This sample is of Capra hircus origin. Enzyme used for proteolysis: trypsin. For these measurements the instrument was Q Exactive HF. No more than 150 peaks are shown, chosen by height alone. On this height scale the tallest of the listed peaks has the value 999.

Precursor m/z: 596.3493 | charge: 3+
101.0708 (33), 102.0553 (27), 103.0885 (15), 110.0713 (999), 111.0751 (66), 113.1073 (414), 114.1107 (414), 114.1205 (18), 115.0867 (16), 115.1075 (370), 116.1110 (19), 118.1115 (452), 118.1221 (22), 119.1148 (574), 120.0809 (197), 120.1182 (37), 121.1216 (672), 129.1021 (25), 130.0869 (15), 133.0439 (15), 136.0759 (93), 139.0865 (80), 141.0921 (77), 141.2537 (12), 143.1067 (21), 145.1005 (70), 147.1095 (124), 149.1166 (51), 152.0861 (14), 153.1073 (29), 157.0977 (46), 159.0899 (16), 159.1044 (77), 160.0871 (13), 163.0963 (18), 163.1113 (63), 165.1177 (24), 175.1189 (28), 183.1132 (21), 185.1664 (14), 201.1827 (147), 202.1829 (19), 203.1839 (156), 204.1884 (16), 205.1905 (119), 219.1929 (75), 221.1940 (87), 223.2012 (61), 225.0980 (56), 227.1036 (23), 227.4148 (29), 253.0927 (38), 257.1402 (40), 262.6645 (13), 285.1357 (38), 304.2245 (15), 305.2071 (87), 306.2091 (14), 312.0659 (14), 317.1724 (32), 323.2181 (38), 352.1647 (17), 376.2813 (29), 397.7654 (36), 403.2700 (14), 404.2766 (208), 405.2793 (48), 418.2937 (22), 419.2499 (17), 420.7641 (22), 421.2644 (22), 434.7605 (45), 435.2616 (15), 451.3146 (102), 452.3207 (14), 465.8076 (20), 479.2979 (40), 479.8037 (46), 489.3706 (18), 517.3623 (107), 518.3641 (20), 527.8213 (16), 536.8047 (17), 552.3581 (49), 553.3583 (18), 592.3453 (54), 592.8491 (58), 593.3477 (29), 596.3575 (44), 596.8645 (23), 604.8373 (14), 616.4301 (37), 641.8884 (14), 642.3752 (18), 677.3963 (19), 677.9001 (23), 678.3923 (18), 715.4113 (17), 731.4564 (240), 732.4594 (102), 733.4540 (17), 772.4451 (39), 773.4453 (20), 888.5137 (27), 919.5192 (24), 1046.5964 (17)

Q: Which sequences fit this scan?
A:
- [+304.2054]-VLVDHFGYTK[+304.2054] (confidence 99%)

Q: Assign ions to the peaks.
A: 110.0713 -> imm H | 111.0751 -> imm H M+1 | 113.1073 -> reporter ion | 114.1107 -> reporter ion | 114.1205 -> reporter ion | 115.1075 -> reporter ion | 116.1110 -> reporter ion | 118.1115 -> reporter ion | 118.1221 -> reporter ion | 119.1148 -> reporter ion | 120.1182 -> reporter ion | 121.1216 -> reporter ion | 136.0759 -> imm Y | 225.0980 -> internal DH-CO | 253.0927 -> internal DH | 376.2813 -> a1 | 404.2766 -> b1 | 405.2793 -> b1 M+1 | 434.7605 -> b5²⁺ | 435.2616 -> b5²⁺ M+1 | 451.3146 -> y1 | 452.3207 -> y1 M+1 | 489.3706 -> a2 | 517.3623 -> b2 | 518.3641 -> b2 M+1 | 536.8047 -> b7²⁺ | 552.3581 -> y2 | 553.3583 -> y2 M+1 | 616.4301 -> b3 | 731.4564 -> b4 | 732.4594 -> b4 M+1 | 772.4451 -> y4 | 773.4453 -> y4 M+1 | 919.5192 -> y5

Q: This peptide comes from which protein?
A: Apolipoprotein B (APOB, A0A452EWI1), residues 776 to 785; the same sequence is also encoded elsewhere (other genes: 1).

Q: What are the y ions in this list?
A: y1, y2, y4 and y5.

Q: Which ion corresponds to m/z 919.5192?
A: That peak, m/z 919.5192, is y5: the last 5 residues (FGYTK), charge 1+.

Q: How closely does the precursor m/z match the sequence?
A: Theory gives m/z 596.3486; the error is then +1.2 ppm.